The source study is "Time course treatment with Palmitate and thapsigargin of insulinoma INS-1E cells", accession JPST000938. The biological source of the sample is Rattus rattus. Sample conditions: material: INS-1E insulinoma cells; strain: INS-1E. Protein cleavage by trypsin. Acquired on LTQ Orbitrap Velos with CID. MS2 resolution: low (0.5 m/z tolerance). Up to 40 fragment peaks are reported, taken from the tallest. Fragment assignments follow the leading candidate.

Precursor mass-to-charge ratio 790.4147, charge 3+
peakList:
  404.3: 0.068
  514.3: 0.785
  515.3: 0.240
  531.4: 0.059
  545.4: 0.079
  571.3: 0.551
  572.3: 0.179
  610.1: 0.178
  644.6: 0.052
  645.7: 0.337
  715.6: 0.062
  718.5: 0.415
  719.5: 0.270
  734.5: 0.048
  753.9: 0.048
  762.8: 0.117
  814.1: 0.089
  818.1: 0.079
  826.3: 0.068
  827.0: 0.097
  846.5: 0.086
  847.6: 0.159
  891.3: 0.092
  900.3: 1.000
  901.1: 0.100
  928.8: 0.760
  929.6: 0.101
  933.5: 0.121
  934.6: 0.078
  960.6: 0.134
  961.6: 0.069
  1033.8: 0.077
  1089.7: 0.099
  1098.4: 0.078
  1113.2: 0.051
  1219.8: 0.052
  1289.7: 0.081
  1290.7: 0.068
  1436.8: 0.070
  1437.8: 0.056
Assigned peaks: y_4 at 514.3 | y_5 at 571.3 | y_6 at 718.5 | y_7 at 846.5 | y_8 at 933.5 | b_1 at 404.3 | b_4 at 734.5 | b_5 at 847.6 | b_6 at 960.6 | b_7 at 1089.7 | b_7²⁺ at 545.4 | b_8²⁺ at 610.1 | b_9 at 1289.7 | b_9²⁺ at 645.7 | b_10 at 1436.8 | b_11²⁺ at 762.8 | b_12²⁺ at 826.3 | b_13²⁺ at 900.3 | b_14²⁺ at 928.8 | b_16²⁺ at 1033.8 | y_4 M+1 at 515.3 | y_5 M+1 at 572.3 | y_8 M+1 at 934.6 | b_6 M+1 at 961.6 | b_9 M+1 at 1290.7 | b_10 M+1 at 1437.8
Likeliest peptide: (+304.21)-VSNELLEEAFSQFGPIER
Confidence: 0.99
Modified residues: an iTRAQ 8-plex tag on the N-terminus
Molecular formula: C99[13C]7H165N26[15N]O34
Calculated mass: 2368.2217 Da
Precursor mass error: +0.2 ppm
Intensity explained: 83%
Source protein: Splicing factor proline and glutamine rich (Sfpq, A0ABZ3NND6)
Precursor neutral mass: 2368.222 Da
Cleavage: one end was not made by the enzyme